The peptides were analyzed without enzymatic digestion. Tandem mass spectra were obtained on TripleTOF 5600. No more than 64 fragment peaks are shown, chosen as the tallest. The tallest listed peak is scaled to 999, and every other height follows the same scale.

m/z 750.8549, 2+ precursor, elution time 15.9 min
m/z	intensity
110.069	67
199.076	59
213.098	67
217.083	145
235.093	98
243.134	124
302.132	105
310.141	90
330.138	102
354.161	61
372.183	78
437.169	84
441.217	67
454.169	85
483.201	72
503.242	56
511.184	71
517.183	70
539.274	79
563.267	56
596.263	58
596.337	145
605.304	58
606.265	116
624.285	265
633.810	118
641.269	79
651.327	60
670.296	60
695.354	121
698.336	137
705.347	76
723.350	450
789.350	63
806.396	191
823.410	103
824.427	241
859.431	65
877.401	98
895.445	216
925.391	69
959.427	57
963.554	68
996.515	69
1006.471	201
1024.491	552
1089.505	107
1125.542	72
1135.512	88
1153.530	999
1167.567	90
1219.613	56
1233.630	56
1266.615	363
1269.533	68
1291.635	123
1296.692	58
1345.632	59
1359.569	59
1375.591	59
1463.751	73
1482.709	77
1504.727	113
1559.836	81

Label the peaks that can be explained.
235.09 (y2); 606.27 (y5); 877.40 (y8); 454.17 (b4); 511.18 (b5); 624.29 (b6); 723.35 (b7); 824.43 (b8); 895.45 (b9); 1024.49 (b10); 1153.53 (b11); 1266.62 (b12); 633.81 (b12++); 698.34 (b13++); 217.08 (y2-H2O); 859.43 (y8-H2O); 705.35 (b7-H2O); 806.40 (b8-H2O); 1006.47 (b10-H2O); 1135.51 (b11-H2O); 483.20 (a5); 695.35 (a7); 1125.54 (a11); 243.13 (internal EL); 330.14 (internal AEE); 372.18 (internal EEL); 110.07 (imm. H)

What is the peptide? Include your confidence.
1. SNHDGIVTAEELES, 99%

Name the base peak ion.
m/z 1153.530, ion b11, the first 11 residues (SNHDGIVTAEE), charge 1+.

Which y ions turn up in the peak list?
y2, y5 and y8.